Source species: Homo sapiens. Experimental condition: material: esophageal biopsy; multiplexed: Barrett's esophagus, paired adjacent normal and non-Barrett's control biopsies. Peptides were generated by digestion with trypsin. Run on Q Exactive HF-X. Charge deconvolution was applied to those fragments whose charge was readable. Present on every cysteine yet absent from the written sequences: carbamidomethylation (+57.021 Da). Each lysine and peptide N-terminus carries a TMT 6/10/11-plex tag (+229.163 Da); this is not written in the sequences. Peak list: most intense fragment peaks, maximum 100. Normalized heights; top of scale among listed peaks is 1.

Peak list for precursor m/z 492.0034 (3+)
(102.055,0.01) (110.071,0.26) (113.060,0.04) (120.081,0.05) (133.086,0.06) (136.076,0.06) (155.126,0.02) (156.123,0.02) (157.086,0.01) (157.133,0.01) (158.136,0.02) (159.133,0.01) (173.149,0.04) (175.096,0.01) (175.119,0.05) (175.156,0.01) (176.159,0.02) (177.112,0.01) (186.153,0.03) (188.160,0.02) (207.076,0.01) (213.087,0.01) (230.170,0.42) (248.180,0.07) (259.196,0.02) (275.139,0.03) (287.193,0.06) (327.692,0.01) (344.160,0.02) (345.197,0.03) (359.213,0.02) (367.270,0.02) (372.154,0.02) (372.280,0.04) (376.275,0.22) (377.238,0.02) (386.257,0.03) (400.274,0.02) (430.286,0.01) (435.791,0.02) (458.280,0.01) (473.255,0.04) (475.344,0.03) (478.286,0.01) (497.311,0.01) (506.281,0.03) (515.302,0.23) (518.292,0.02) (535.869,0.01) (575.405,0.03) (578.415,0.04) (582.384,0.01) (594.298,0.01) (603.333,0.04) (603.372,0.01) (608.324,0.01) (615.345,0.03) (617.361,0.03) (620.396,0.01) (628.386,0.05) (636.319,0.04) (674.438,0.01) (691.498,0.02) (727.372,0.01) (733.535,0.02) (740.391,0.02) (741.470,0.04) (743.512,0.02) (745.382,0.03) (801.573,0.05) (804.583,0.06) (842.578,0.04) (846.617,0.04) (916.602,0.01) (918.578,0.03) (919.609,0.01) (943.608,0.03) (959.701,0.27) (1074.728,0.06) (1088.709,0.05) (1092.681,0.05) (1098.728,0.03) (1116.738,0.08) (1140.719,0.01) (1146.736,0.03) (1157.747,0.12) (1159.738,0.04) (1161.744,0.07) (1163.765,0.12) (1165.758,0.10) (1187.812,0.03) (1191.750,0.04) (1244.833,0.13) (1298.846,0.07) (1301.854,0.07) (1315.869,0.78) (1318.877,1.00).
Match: GIDLLKK
Confidence in the match: uncertain, 60%
Other candidates: GLDLLKK [uncertain, 40%]
Ion assignments for the leading candidate: 230.170 cleaved tag | 259.196 a1 | 287.193 b1 | 367.270 y2²⁺ | 372.280 a2 | 376.275 y1 | 400.274 b2 | 515.302 b3 | 628.386 b4 | 733.535 y2 | 741.470 b5 | 846.617 y3 | 959.701 y4 | 1074.728 y5 | 1098.728 b6 | 1187.812 y6